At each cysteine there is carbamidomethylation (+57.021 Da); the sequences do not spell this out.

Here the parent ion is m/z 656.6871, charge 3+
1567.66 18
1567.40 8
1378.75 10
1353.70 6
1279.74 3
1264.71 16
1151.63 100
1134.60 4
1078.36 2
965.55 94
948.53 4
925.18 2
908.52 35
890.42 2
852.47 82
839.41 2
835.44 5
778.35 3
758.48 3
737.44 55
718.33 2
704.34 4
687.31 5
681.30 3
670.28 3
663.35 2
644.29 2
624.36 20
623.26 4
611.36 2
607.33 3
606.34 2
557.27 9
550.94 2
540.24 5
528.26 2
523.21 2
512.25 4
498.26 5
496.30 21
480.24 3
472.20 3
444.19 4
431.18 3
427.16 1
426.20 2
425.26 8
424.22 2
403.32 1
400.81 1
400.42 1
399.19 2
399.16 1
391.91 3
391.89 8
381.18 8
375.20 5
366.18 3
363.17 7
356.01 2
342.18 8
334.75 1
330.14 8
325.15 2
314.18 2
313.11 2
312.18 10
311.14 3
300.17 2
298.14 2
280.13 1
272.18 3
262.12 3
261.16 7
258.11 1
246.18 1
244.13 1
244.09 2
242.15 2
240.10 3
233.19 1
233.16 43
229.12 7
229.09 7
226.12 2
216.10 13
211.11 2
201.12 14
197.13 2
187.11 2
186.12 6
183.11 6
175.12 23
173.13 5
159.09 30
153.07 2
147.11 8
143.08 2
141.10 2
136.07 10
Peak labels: 159.09: imm(W); 175.12: y_1; 216.10: NT internal; 229.09: NN internal; 233.16: a_2; 242.15: LQ internal; 261.16: b_2; 262.12: FN internal; 272.18: LW-28 internal; 300.17: LW internal; 312.18: y_2; 330.14: NTN internal; 342.18: NNL internal; 363.17: FNT internal; 375.20: b_3; 425.26: y_3; 444.19: NTNN internal; 496.30: y_4; 528.26: NNLW internal; 607.33: y_5-17; 624.36: y_5; 687.31: b_6-17; 704.34: b_6; 737.44: y_6; 835.44: y_7-17; 852.47: y_7; 948.53: y_8-17; 965.55: y_8; 1134.60: y_9-17; 1151.63: y_9; 1264.71: y_10; 1378.75: y_11
Rank 1: IFNTNNLWIDLQALHR (0.99)
Modifications: none
Elemental formula: C90H138N26O24
Error: +0.9 ppm
Matched intensity: 69%
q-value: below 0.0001
Protein: UTP--glucose-1-phosphate uridylyltransferase (A0A3Q0KM39)
Position in protein: 332-347
Observed mass: 1967.039 Da
Residues the ladder does not order: I1-F2, T4-N5
Probable second peptide in the scan: EVSTVSDVENVLSDDKPTVFAFVK, charge 4, m/z 657.09; its peaks: 147.11: y_1; 229.12: b_2; 246.18: y_2; 611.36: y_5; 718.33: b_7; 908.52: y_8; 1353.70: y_12

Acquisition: Organism of origin: Schistosoma mansoni. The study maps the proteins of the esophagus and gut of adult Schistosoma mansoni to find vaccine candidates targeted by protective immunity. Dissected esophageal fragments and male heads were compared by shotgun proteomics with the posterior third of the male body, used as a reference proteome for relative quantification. Conditions of this sample: material: esophageal fragment; time: adult, 45 days after mouse infection. Digestion of the proteins employed trypsin.